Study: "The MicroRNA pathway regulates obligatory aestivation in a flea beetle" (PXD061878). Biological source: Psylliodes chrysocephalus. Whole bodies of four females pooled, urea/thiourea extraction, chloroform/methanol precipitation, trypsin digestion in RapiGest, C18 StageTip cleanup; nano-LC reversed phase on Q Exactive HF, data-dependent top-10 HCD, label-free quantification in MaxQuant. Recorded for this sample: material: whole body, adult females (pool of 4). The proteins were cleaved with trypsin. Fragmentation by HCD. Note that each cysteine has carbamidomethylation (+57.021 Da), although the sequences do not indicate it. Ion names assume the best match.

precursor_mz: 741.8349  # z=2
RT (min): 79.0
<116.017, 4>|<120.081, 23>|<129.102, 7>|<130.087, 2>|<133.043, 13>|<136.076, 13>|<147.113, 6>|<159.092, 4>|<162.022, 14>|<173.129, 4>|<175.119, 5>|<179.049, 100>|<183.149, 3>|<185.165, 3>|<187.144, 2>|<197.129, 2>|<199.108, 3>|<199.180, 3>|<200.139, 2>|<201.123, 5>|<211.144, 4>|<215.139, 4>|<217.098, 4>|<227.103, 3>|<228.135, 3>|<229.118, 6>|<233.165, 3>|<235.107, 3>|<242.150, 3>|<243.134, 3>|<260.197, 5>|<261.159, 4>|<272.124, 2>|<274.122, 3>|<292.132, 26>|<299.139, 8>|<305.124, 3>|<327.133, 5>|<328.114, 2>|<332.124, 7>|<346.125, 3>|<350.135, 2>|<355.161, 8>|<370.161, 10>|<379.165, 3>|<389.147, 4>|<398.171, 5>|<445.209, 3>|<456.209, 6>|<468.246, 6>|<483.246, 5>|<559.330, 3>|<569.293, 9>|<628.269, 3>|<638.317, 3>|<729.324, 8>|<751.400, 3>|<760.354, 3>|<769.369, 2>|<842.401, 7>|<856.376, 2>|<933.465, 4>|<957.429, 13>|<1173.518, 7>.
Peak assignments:
y1 179.049
y2 292.132
imm F 120.081
b8 957.429
imm C(cam) 133.043
b5 569.293
b6 729.324
int(PEQ) 355.161
b10-H2O 1173.518
b7 842.401
int(DFS-H2O) 332.124
b4 456.209
int(ID) 229.118
int(PEQL) 468.246
int(SL) 201.123
int(SL-CO) 173.129
int(FS-H2O) 217.098
int(CID) 389.147
y3 379.165
int(FS) 235.107
b2 199.108
int(QL) 242.150
y2-H2O 274.122
int(PE) 227.103
int(DFS) 350.135
Peptide candidates:
1) TPEQLCIDFSLC, 0.99
Modifications: only the fixed ones
Theoretical neutral mass: 1481.6531 Da
Precursor mass error: +1.5 ppm
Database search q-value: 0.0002
Species: Psylliodes chrysocephalus